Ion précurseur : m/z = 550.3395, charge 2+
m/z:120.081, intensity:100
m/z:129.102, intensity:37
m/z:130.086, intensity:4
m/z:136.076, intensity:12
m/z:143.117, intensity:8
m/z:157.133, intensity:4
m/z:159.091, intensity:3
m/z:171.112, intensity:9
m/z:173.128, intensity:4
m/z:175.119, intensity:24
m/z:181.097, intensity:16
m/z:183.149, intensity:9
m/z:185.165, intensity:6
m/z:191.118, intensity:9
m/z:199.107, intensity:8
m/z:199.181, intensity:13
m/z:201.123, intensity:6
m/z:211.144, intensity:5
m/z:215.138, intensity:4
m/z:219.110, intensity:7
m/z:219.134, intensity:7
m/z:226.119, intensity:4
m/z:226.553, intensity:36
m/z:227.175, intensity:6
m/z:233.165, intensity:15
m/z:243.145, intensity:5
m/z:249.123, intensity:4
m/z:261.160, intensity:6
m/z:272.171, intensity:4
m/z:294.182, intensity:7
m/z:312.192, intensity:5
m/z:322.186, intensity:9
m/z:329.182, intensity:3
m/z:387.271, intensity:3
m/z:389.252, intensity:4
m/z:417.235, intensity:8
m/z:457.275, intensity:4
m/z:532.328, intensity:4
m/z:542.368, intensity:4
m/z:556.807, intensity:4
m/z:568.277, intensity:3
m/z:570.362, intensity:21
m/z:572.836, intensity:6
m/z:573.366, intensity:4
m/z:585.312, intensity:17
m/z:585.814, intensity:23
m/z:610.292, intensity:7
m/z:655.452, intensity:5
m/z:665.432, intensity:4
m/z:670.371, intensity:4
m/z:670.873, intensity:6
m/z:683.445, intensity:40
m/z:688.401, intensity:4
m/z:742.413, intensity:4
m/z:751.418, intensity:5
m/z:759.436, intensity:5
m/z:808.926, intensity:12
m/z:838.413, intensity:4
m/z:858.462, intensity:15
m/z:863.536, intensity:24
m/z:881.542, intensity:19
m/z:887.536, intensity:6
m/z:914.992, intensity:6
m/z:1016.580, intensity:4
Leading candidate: KGGTLILPTLS
Certainty: 0.50
Also possible: KGGTLIIPTLS, probability 0.50
Peak annotations for the leading candidate: 201.123: y(2)-H2O, 219.134: y(2), 226.119: b(3)-NH3, 243.145: b(3), 294.182: int LPT-H2O, 312.192: int LPT, 329.182: int GGTL, 417.235: y(4), 457.275: b(5), 542.368: a(6), 570.362: b(6), 655.452: a(7), 665.432: b(7)-H2O, 683.445: b(7), 863.536: b(9)-H2O, 881.542: b(9)

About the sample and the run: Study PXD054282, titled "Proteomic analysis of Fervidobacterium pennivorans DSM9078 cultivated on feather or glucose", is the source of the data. This sample is of Fervidobacterium pennivorans DSM 9078 origin. Sample details: strain: DSM 9078; genome: CP003260. The protein sample was treated with trypsin for digestion. The instrument used was Orbitrap Exploris 480.